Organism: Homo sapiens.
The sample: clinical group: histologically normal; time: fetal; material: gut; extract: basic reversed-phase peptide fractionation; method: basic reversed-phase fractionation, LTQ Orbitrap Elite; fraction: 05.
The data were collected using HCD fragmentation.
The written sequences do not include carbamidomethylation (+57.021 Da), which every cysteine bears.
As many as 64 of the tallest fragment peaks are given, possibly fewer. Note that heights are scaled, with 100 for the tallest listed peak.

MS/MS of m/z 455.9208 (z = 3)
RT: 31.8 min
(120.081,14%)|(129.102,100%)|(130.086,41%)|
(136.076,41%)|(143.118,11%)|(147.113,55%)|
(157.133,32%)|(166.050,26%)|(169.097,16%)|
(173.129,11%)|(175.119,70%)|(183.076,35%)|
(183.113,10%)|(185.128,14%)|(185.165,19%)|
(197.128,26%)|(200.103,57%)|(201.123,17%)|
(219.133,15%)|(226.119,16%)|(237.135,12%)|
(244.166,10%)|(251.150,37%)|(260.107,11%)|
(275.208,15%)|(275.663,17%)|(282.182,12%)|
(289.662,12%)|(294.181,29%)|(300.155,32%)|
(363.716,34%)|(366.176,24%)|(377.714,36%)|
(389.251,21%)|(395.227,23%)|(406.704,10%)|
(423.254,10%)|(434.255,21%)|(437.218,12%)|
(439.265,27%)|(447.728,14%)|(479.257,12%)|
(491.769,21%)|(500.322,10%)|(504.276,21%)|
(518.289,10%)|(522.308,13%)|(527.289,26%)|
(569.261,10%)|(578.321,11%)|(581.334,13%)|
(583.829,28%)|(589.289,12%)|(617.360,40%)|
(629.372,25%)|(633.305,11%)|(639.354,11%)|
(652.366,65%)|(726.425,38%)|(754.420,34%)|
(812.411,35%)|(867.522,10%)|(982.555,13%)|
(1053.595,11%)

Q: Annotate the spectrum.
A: 129.102 (y1-H2O); 130.086 (y1-NH3); 147.113 (y1); 183.076 (b2-NH3); 200.103 (b2); 275.208 (y2); 300.155 (int(LAD)); 366.176 (int(DLH)); 377.714 (y6 2+); 389.251 (y3); 434.255 (y7 2+); 479.257 (int(DLHL)); 491.769 (y8 2+); 504.276 (y4); 527.289 (y9 2+); 583.829 (y10 2+); 617.360 (y5); 754.420 (y6)

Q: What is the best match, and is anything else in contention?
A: AQLADLHLDNKK 99%

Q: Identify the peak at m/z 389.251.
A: m/z 389.251: y3, the last 3 residues (NKK), charge 1+.

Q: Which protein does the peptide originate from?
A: Ketosamine-3-kinase (FN3KRP, Q9HA64), residues 105 to 116.